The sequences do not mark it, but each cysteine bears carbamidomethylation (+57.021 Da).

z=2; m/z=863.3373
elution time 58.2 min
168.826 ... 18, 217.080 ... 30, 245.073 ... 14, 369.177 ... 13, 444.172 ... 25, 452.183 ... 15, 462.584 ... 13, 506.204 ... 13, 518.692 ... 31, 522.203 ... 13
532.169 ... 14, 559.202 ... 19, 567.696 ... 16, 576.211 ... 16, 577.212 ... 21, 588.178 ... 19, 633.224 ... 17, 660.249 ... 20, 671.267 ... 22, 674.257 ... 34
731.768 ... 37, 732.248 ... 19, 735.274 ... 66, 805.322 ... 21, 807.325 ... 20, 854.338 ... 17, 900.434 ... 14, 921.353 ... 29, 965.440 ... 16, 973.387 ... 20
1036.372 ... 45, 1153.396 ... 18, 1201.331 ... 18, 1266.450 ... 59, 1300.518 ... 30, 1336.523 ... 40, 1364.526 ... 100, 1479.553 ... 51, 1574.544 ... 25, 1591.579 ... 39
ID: SM(ox)RDNDWDDNVDEV [high, 99%]
Molecular formula: C68H100N20O31S | Calculated monoisotopic mass: 1724.6584 Da | Explained intensity: 63% | Bond coverage: 8 of 13 | Protein: Golgi apparatus membrane protein tvp15 (tvp15, O14223) | Order not shown by the fragments: S1-D4, N5-D6, E13-V14
Explained peaks:
168.826 ... 18 <n/a>, 217.080 ... 30 <n/a>, 245.073 ... 14 <n/a>, 369.177 ... 13 <n/a>, 444.172 ... 25 <int. DDNV>, 452.183 ... 15 <b7-H2O²⁺>, 462.584 ... 13 <n/a>, 506.204 ... 13 <b4>, 518.692 ... 31 <b8²⁺>, 522.203 ... 13 <n/a>
532.169 ... 14 <int. DWDD>, 559.202 ... 19 <n/a>, 567.696 ... 16 <b9-NH3²⁺>, 576.211 ... 16 <b9²⁺>, 577.212 ... 21 <n/a>, 588.178 ... 19 <n/a>, 633.224 ... 17 <b10²⁺>, 660.249 ... 20 <n/a>, 671.267 ... 22 <n/a>, 674.257 ... 34 <b11-NH3²⁺>
731.768 ... 37 <b12-NH3²⁺>, 732.248 ... 19 <n/a>, 735.274 ... 66 <b6>, 805.322 ... 21 <y7>, 807.325 ... 20 <n/a>, 854.338 ... 17 <parent-H2O²⁺>, 900.434 ... 14 <n/a>, 921.353 ... 29 <b7>, 965.440 ... 16 <n/a>, 973.387 ... 20 <y8-H2O>
1036.372 ... 45 <b8>, 1153.396 ... 18 <n/a>, 1201.331 ... 18 <n/a>, 1266.450 ... 59 <n/a>, 1300.518 ... 30 <b11-CH4SO>, 1336.523 ... 40 <a11>, 1364.526 ... 100 <b11>, 1479.553 ... 51 <b12>, 1574.544 ... 25 <n/a>, 1591.579 ... 39 <b13-NH3>

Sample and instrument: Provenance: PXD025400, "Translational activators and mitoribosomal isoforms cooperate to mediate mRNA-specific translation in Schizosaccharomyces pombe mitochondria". Species of origin: Schizosaccharomyces pombe 927. Experimental condition: material: mitochondria; extract: anti-cMyc immunoprecipitate. Protein cleavage by trypsin. These spectra were measured on timsTOF Pro.